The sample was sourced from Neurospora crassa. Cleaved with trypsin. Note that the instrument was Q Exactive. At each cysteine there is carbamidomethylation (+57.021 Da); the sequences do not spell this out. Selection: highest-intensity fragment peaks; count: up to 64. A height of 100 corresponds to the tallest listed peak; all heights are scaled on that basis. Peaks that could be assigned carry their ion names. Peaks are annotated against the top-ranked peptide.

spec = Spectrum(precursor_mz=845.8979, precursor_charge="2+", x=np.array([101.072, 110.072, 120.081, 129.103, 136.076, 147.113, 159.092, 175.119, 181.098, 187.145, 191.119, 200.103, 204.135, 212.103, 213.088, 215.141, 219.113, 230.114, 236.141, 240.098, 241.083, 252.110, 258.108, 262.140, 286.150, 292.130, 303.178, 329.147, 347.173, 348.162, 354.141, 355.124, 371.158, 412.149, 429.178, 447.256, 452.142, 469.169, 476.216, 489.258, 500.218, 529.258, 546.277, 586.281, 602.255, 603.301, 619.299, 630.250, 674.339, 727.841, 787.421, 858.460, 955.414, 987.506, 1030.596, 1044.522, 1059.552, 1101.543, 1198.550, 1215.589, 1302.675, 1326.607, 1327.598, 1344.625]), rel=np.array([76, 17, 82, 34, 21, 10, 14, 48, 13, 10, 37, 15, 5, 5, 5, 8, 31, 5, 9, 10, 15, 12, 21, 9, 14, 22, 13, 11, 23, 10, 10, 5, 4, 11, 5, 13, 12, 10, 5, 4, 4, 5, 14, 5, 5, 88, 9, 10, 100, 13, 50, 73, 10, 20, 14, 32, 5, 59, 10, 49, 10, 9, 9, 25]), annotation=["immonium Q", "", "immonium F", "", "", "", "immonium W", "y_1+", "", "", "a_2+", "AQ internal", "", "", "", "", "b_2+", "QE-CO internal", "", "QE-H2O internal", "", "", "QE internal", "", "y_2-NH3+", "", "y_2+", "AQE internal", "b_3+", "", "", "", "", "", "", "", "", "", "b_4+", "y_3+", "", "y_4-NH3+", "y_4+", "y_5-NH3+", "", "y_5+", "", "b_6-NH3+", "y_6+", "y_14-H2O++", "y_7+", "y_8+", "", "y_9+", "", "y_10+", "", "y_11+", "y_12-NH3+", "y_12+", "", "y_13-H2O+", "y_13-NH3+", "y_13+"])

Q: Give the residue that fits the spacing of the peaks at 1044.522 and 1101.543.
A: For a gap of 57.021, the match is glycine (G), with residue mass 57.021.

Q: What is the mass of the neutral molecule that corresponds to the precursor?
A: 1689.781 Da, which is the difference m/z − 1.00728 multiplied by 2.

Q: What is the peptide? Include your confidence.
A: FAQENGGEALAGGWQR - confident, 99%

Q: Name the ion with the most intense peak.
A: m/z: 674.339 | Ion: y_6+ | Description: the last 6 residues (AGGWQR), charge 1+

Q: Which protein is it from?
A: NADH-ubiquinone oxidoreductase 51 kDa subunit, mitochondrial (nuo-51, P24917), residues 465 to 480.

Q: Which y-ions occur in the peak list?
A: y1, y2, y3, y4, y5, y6, y7, y8, y9, y10, y11, y12 and y13.

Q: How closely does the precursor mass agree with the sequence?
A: theoretical_mz=845.9002; error=-2.8 ppm.